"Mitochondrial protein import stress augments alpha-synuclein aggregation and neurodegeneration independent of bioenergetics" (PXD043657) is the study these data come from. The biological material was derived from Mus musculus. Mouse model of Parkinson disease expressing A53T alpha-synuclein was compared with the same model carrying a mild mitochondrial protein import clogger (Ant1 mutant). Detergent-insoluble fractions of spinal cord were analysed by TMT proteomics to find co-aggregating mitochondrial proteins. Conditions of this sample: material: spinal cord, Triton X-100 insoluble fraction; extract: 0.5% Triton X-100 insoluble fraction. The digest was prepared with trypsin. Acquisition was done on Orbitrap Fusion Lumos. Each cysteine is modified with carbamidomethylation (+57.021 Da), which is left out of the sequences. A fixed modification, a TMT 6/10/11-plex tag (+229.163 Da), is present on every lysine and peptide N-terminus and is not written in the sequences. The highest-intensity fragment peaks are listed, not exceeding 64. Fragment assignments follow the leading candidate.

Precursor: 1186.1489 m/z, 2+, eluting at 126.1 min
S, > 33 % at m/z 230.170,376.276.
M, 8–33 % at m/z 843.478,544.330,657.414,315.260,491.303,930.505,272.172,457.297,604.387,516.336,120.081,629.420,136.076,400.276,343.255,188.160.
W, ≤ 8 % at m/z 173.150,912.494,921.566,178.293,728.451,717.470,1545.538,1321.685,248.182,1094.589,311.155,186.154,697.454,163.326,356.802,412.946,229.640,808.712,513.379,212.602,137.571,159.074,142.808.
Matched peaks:
120.081: imm(F)
136.076: imm(Y)
230.170: tag ion
315.260: a1
343.255: b1
376.276: y1
400.276: b2
457.297: b3
491.303: y2
516.336: a4
544.330: b4
604.387: y3
629.420: a5
657.414: b5
717.470: y4
728.451: b6
843.478: b7
912.494: b8-H2O
921.566: y6
930.505: b8
1321.685: b11
Leading candidate: LGGSLADSYLDEGFLLDK
ID confidence: secure
Modifications: only the fixed ones | Elemental formula: C102[13C]8H173N21[15N]2O34 | Mass error: +4.6 ppm | Bonds covered: 14 of 17 | Species: Mus musculus | Order not shown by the fragments: Y9-D11, G13-F14